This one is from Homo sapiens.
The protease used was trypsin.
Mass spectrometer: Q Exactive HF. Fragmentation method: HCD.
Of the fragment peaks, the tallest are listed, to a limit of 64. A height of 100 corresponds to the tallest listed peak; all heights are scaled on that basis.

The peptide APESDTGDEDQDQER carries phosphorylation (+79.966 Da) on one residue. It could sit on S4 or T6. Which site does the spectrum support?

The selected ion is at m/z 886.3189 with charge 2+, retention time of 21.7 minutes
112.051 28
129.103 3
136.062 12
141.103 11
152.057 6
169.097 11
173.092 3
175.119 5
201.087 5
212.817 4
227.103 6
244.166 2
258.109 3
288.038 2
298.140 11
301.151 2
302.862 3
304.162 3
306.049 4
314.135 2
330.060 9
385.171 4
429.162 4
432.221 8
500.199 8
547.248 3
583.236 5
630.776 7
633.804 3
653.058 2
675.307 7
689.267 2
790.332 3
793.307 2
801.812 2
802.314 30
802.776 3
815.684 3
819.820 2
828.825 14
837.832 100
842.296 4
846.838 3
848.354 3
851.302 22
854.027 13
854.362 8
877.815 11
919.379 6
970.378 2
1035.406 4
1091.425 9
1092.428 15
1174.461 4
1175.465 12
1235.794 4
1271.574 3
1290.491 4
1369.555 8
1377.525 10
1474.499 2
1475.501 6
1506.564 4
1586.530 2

The modification is assigned to T6: APESDT[Phospho]GDEDQDQER. Compatible with b4 at 385.171 and b5 at 500.199: T6. Not compatible: S4.

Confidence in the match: firm, 99%
Matched peaks:
169.097 → b2
298.140 → b3
141.103 → a2
1091.425 → y9
500.199 → b5
432.221 → y3
675.307 → y5
919.379 → y7
175.119 → y1
583.236 → b6-H3PO4
1174.461 → y10-H3PO4
429.162 → int(PESD)
385.171 → b4
790.332 → y6
547.248 → y4
304.162 → y2
1474.499 → y12
314.135 → int(PES)
801.812 → y14-H3PO4²⁺